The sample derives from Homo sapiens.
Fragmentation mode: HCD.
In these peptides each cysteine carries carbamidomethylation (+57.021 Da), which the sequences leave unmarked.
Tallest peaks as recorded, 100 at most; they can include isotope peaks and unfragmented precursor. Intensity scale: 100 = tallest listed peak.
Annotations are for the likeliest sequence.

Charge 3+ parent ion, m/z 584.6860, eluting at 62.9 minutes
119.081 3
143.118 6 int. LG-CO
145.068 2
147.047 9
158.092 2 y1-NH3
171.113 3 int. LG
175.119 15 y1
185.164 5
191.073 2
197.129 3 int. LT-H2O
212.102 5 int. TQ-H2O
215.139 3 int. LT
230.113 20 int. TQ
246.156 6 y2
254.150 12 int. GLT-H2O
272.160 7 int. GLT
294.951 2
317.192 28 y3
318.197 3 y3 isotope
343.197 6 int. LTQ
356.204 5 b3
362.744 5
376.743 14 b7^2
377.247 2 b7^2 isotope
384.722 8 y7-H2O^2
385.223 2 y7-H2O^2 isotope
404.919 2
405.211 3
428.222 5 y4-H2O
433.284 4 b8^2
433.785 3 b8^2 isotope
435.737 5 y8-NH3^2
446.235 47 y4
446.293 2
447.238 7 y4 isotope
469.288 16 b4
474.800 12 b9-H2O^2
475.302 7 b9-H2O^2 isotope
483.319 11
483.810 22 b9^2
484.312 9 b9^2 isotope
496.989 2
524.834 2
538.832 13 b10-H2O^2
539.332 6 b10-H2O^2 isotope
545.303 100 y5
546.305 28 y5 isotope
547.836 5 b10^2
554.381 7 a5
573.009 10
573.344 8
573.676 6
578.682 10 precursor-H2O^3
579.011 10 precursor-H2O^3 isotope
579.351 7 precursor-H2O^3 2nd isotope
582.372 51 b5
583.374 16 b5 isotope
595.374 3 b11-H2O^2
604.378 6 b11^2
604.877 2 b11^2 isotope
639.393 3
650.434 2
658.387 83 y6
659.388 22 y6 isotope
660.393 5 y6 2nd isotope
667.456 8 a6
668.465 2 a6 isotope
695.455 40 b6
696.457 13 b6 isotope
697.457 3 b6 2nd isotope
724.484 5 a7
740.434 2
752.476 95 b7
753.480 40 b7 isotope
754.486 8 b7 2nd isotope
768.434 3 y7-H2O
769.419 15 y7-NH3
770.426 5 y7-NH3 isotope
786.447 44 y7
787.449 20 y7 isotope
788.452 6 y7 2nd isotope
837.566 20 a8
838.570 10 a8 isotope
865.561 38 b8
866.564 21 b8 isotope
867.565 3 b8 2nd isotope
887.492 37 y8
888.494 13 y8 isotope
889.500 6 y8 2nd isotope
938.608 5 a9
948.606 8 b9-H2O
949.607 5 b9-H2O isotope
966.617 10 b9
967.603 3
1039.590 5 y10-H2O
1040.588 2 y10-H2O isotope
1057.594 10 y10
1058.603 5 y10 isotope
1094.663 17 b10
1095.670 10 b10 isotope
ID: RQALLLGLTQLVEAAR
ID confidence: confident
Could also be: -
Modified residues: none
Calculated monoisotopic mass: 1751.0418 Da
Error: -3.2 ppm
Matched intensity: 93%
From protein: Soluble scavenger receptor cysteine-rich domain-containing protein SSC5D (SSC5D, A1L4H1)
Precursor neutral mass: 1751.036 Da